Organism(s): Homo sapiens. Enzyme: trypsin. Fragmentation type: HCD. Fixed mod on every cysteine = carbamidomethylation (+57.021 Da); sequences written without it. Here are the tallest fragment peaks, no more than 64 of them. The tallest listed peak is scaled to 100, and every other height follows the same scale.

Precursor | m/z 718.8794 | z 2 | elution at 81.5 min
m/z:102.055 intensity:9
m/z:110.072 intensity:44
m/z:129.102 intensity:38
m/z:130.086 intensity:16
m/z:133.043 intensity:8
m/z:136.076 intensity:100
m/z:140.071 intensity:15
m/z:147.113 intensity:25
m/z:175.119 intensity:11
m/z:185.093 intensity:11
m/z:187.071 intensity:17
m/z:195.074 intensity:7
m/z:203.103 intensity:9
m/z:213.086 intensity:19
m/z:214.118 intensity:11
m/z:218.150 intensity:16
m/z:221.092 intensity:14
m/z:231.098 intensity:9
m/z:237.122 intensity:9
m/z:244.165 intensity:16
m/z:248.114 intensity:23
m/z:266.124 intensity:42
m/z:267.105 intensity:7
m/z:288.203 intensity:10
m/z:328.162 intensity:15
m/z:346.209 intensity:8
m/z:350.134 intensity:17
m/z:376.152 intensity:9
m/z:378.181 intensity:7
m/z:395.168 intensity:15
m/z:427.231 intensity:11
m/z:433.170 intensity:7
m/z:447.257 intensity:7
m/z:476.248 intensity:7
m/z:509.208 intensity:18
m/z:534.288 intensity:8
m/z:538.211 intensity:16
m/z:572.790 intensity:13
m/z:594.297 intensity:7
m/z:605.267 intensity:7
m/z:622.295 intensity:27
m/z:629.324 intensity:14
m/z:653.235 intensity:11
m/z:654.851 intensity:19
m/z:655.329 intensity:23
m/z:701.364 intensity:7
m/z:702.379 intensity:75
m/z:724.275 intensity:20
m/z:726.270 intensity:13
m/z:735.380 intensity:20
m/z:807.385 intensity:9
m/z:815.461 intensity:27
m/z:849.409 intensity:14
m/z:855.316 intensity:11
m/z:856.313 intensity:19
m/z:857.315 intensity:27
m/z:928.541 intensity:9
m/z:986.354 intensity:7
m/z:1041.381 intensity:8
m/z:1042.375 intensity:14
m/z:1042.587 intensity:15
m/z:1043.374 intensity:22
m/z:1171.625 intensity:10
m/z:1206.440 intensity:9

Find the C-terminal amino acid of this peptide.
Lysine (K).

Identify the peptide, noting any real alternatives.
  GAHQ[+0.9840]NIIPASTGAAK: firm, 99%

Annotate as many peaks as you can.
110.072: imm(H), 129.102: y1-H2O, 130.086: y1-NH3, 147.113: y1, 218.150: y2, 248.114: b3-H2O, 266.124: b3, 346.209: y4, 395.168: b4, 447.257: y5, 509.208: b5, 534.288: y6, 594.297: a6, 605.267: b6-NH3, 622.295: b6, 654.851: y13^2+, 702.379: y8, 735.380: b7, 815.461: y9, 928.541: y10, 1042.587: y11, 1171.625: y12